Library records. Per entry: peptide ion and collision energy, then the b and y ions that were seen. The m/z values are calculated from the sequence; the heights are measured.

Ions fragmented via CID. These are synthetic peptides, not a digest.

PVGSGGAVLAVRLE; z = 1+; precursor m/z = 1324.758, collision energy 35
mz=417.246 int=1 "y_3"
mz=455.225 int=2 "b_6"
mz=516.314 int=3 "y_4"
mz=526.262 int=5 "b_7"
mz=587.351 int=4 "y_5"
mz=625.330 int=12 "b_8"
mz=700.435 int=6 "y_6"
mz=738.414 int=13 "b_9"
mz=799.504 int=4 "y_7"
mz=809.452 int=15 "b_10"
mz=870.541 int=5 "y_8"
mz=908.520 int=16 "b_11"
mz=927.562 int=11 "y_9"
mz=984.584 int=16 "y_10"
mz=1064.621 int=100 "b_12"
mz=1071.616 int=10 "y_11"
mz=1128.637 int=16 "y_12"
mz=1177.705 int=55 "b_13"
mz=1227.706 int=8 "y_13"

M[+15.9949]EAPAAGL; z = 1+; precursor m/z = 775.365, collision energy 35
mz=260.160 int=2 "y_3"
mz=277.085 int=3 "b_2"
mz=348.122 int=7 "b_3"
mz=428.250 int=100 "y_5"
mz=445.175 int=2 "b_4"
mz=499.287 int=20 "y_6"
mz=516.212 int=17 "b_5"
mz=587.249 int=62 "b_6"
mz=628.330 int=5 "y_7"
mz=644.271 int=23 "b_7"

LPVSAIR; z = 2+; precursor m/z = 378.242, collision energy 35
mz=211.144 int=10 "b_2"
mz=273.174 int=3 "y_5++"
mz=288.203 int=1 "y_2"
mz=310.213 int=4 "b_3"
mz=321.700 int=100 "y_6++"
mz=359.240 int=3 "y_3"
mz=446.272 int=18 "y_4"
mz=545.341 int=28 "y_5"
mz=642.393 int=9 "y_6"

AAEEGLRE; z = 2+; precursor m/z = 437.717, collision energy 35
mz=143.081 int=31 "b_2"
mz=148.060 int=18 "y_1"
mz=272.124 int=23 "b_3"
mz=304.162 int=53 "y_2"
mz=364.190 int=26 "b_7++"
mz=366.680 int=76 "y_6++"
mz=401.167 int=47 "b_4"
mz=402.198 int=22 "y_7++"
mz=417.246 int=20 "y_3"
mz=458.188 int=6 "b_5"
mz=474.267 int=100 "y_4"
mz=571.272 int=17 "b_6"
mz=603.310 int=81 "y_5"
mz=727.373 int=44 "b_7"
mz=732.352 int=80 "y_6"
mz=803.389 int=4 "y_7"

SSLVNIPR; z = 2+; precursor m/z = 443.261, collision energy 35
mz=175.119 int=15 "y_1"
mz=272.172 int=56 "y_2"
mz=288.155 int=22 "b_3"
mz=356.229 int=53 "y_6++"
mz=385.256 int=17 "y_3"
mz=387.224 int=39 "b_4"
mz=399.745 int=4 "y_7++"
mz=499.299 int=100 "y_4"
mz=501.267 int=7 "b_5"
mz=598.367 int=64 "y_5"
mz=614.351 int=24 "b_6"
mz=711.451 int=25 "y_6"

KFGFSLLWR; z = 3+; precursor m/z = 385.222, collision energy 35
mz=175.119 int=5 "y_1"
mz=181.103 int=3 "y_2++"
mz=237.645 int=56 "y_3++"
mz=284.150 int=7 "b_5++"
mz=294.187 int=15 "y_4++"
mz=333.192 int=3 "b_3"
mz=337.703 int=7 "y_5++"
mz=340.692 int=40 "b_6++"
mz=361.198 int=93 "y_2"
mz=397.234 int=54 "b_7++"
mz=439.748 int=1 "y_7++"
mz=474.282 int=100 "y_3"
mz=480.261 int=6 "b_4"
mz=490.274 int=5 "b_8++"
mz=513.282 int=2 "y_8++"
mz=567.293 int=24 "b_5"
mz=587.366 int=6 "y_4"
mz=680.377 int=40 "b_6"
mz=793.461 int=2 "b_7"

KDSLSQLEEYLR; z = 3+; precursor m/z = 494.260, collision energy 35
mz=175.119 int=14 "y_1"
mz=226.137 int=2 "y_3++"
mz=244.129 int=2 "b_2"
mz=288.203 int=15 "y_2"
mz=290.658 int=4 "y_4++"
mz=330.172 int=6 "b_6++"
mz=355.179 int=15 "y_5++"
mz=386.714 int=40 "b_7++"
mz=411.721 int=22 "y_6++"
mz=444.245 int=15 "b_4"
mz=451.266 int=100 "y_3"
mz=475.751 int=8 "y_7++"
mz=515.756 int=17 "b_9++"
mz=519.267 int=7 "y_8++"
mz=531.277 int=10 "b_5"
mz=580.309 int=93 "y_4"
mz=597.288 int=11 "b_10++"
mz=653.830 int=9 "b_11++"
mz=659.336 int=56 "b_6"
mz=709.352 int=74 "y_5"
mz=772.420 int=23 "b_7"
mz=822.436 int=18 "y_6"
mz=901.463 int=5 "b_8"
mz=1030.505 int=1 "b_9"

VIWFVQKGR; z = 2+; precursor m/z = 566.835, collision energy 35
mz=213.160 int=4 "b_2"
mz=232.140 int=3 "y_2"
mz=360.235 int=5 "y_3"
mz=367.719 int=2 "y_6++"
mz=399.239 int=6 "b_3"
mz=460.759 int=100 "y_7++"
mz=488.294 int=14 "y_4"
mz=517.301 int=13 "y_8++"
mz=546.307 int=6 "b_4"
mz=587.362 int=19 "y_5"
mz=645.376 int=4 "b_5"
mz=734.431 int=27 "y_6"
mz=773.434 int=1 "b_6"
mz=920.510 int=33 "y_7"
mz=958.551 int=1 "b_8"

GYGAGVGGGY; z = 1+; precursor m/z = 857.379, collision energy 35
mz=296.124 int=3 "y_3"
mz=349.151 int=2 "b_4"
mz=353.146 int=10 "y_4"
mz=406.172 int=6 "b_5"
mz=452.214 int=19 "y_5"
mz=505.241 int=34 "b_6"
mz=509.235 int=47 "y_6"
mz=562.262 int=11 "b_7"
mz=580.273 int=21 "y_7"
mz=619.283 int=20 "b_8"
mz=637.294 int=100 "y_8"
mz=676.305 int=20 "b_9"
mz=800.357 int=2 "y_9"

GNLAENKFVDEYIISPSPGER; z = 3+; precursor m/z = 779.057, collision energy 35
mz=229.622 int=1 "y_4++"
mz=304.162 int=2 "y_2"
mz=321.664 int=1 "y_6++"
mz=361.183 int=2 "y_3"
mz=421.722 int=2 "y_8++"
mz=437.725 int=1 "b_8++"
mz=458.236 int=10 "y_4"
mz=478.264 int=2 "y_9++"
mz=487.259 int=2 "b_9++"
mz=545.268 int=11 "y_5"
mz=559.796 int=2 "y_10++"
mz=599.278 int=1 "b_6"
mz=609.293 int=5 "b_11++"
mz=624.317 int=3 "y_11++"
mz=642.321 int=100 "y_6"
mz=681.830 int=4 "y_12++"
mz=690.825 int=27 "b_12++"
mz=727.373 int=5 "b_7"
mz=729.353 int=88 "y_7"
mz=731.365 int=14 "y_13++"
mz=747.367 int=52 "b_13++"
mz=803.909 int=36 "b_14++"
mz=804.899 int=28 "y_14++"
mz=842.437 int=47 "y_8"
mz=847.425 int=95 "b_15++"
mz=868.946 int=2 "y_15++"
mz=874.442 int=2 "b_8"
mz=895.952 int=2 "b_16++"
mz=925.968 int=2 "y_16++"
mz=939.468 int=14 "b_17++"
mz=955.521 int=10 "y_9"
mz=973.510 int=5 "b_9"
mz=987.994 int=1 "b_18++"
mz=990.489 int=3 "y_17++"
mz=1016.505 int=5 "b_19++"
mz=1026.008 int=4 "y_18++"
mz=1081.026 int=2 "b_20++"
mz=1082.550 int=3 "y_19++"
mz=1088.537 int=2 "b_10"
mz=1118.584 int=2 "y_10"
mz=1139.571 int=2 "y_20++"
mz=1217.580 int=5 "b_11"
mz=1380.643 int=6 "b_12"
mz=1493.727 int=1 "b_13"
mz=1606.811 int=2 "b_14"